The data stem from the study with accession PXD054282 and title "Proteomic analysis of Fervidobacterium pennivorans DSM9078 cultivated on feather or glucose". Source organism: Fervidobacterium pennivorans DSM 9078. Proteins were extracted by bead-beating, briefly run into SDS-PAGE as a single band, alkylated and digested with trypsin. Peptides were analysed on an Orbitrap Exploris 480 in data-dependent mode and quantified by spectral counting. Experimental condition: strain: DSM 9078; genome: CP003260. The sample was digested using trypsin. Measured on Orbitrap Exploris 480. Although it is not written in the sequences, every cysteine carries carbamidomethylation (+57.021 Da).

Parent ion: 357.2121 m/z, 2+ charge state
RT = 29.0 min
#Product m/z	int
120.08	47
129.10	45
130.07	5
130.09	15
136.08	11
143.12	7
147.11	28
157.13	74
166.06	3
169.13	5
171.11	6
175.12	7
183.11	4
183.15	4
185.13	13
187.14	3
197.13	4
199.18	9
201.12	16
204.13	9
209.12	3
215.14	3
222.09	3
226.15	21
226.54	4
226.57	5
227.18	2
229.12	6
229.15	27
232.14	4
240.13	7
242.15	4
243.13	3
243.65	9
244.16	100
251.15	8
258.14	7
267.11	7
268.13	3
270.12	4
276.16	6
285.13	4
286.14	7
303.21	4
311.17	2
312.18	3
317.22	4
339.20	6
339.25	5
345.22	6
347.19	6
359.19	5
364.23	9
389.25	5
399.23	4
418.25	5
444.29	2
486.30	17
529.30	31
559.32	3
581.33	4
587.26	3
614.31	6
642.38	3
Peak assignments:
| m/z | ion |
|---|---|
| 129.10 | y1-H2O+ |
| 130.09 | y1-NH3+ |
| 147.11 | y1+ |
| 157.13 | a2+ |
| 185.13 | b2+ |
| 226.15 | y2-H2O+ |
| 242.15 | b3+ |
| 244.16 | y2+ |
| 286.14 | int(GID) |
| 359.19 | y3+ |
| 529.30 | y5+ |
| 642.38 | y6+ |
Top candidate: ALGIDPK
ID confidence: near certain, 99%
Mods: none
Elemental formula: C32H56N8O10
Mass error: -3.2 ppm
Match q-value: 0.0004
From protein: Glycine--tRNA ligase alpha subunit (glyQ, H9UCQ6)
Residues: 98-104
Residues the ladder does not order: none